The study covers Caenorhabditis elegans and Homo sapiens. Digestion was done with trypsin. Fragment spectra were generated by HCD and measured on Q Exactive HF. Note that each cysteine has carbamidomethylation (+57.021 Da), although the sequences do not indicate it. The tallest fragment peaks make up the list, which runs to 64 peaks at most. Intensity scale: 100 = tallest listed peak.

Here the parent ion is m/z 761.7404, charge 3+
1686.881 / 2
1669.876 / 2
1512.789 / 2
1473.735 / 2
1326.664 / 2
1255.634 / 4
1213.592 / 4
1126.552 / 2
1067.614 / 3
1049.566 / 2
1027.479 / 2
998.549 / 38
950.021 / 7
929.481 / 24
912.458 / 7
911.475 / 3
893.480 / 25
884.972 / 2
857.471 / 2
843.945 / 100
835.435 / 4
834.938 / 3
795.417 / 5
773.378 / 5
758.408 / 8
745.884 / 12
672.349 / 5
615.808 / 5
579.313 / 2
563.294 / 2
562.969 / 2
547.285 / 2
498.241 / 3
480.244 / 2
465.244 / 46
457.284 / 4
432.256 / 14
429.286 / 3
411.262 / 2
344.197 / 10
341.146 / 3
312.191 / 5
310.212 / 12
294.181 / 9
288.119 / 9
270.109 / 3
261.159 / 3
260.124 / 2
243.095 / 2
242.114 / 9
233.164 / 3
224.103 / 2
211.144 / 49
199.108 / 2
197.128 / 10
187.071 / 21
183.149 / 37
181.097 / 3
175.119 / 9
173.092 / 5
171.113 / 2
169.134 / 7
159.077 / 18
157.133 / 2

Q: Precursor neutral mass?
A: 2282.199 Da; that is (m/z − 1.00728) times 3.

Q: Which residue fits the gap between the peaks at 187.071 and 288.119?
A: They sit 101.048 apart, and that matches threonine (T) (residue mass 101.048).

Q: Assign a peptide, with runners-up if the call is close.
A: DATPIVPVFISVDPERDSVAR (99%)

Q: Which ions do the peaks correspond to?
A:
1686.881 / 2 [y15]
1669.876 / 2 [?]
1512.789 / 2 [?]
1473.735 / 2 [y13-NH3]
1326.664 / 2 [y12-NH3]
1255.634 / 4 [?]
1213.592 / 4 [y11-NH3]
1126.552 / 2 [y10-NH3]
1067.614 / 3 [?]
1049.566 / 2 [?]
1027.479 / 2 [y9-NH3]
998.549 / 38 [y18 2+]
950.021 / 7 [y17 2+]
929.481 / 24 [y8]
912.458 / 7 [y8-NH3]
911.475 / 3 [y8-H2O]
893.480 / 25 [y16 2+]
884.972 / 2 [y16-NH3 2+]
857.471 / 2 [?]
843.945 / 100 [y15 2+]
835.435 / 4 [y15-NH3 2+]
834.938 / 3 [y15-H2O 2+]
795.417 / 5 [y14 2+]
773.378 / 5 [?]
758.408 / 8 [?]
745.884 / 12 [y13 2+]
672.349 / 5 [y12 2+]
615.808 / 5 [y11 2+]
579.313 / 2 [b6-H2O]
563.294 / 2 [?]
562.969 / 2 [?]
547.285 / 2 [y5]
498.241 / 3 [?]
480.244 / 2 [b5-H2O]
465.244 / 46 [y8 2+]
457.284 / 4 [int(PVFI)]
432.256 / 14 [y4]
429.286 / 3 [?]
411.262 / 2 [int(TPIV)]
344.197 / 10 [int(PVF)]
341.146 / 3 [?]
312.191 / 5 [int(TPI)]
310.212 / 12 [int(PIV)]
294.181 / 9 [int(TPI-H2O)]
288.119 / 9 [b3]
270.109 / 3 [b3-H2O]
261.159 / 3 [int(FI)]
260.124 / 2 [a3]
243.095 / 2 [?]
242.114 / 9 [?]
233.164 / 3 [int(FI-CO)]
224.103 / 2 [?]
211.144 / 49 [int(PI)]
199.108 / 2 [int(TP)]
197.128 / 10 [int(VP)]
187.071 / 21 [b2]
183.149 / 37 [int(PI-CO)]
181.097 / 3 [int(TP-H2O)]
175.119 / 9 [y1]
173.092 / 5 [int(AT)]
171.113 / 2 [int(VA)]
169.134 / 7 [int(VP-CO)]
159.077 / 18 [a2]
157.133 / 2 [?]

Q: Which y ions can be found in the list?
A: y1, y4, y5, y8, y11, y12, y13, y14, y15, y16, y17 and y18.

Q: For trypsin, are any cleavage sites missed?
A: 1, namely after R16.